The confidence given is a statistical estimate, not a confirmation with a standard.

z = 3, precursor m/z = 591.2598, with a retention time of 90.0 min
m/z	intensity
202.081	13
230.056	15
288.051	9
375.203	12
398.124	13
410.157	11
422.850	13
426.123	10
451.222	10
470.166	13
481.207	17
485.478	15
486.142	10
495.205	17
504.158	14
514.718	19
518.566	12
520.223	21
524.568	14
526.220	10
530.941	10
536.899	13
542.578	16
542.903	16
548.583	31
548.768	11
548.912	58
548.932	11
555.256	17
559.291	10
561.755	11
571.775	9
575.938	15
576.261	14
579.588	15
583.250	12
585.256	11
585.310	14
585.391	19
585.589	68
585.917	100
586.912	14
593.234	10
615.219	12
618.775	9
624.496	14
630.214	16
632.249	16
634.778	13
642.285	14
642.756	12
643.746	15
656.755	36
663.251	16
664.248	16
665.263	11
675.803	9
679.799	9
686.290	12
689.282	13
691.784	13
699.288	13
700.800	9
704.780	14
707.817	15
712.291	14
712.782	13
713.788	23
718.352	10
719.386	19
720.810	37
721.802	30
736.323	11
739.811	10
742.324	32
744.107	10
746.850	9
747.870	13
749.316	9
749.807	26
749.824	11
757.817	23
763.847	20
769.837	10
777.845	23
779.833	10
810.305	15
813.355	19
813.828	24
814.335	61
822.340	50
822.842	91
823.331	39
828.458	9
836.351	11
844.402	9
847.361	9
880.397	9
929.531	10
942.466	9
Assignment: no confident match

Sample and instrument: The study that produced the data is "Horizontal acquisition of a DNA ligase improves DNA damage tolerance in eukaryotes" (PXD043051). The origin of the sample is Adineta vaga. Conditions of this sample: material: whole animal soluble protein extract. Protease used: trypsin. The mass spectrometer used for acquisition was timsTOF Pro.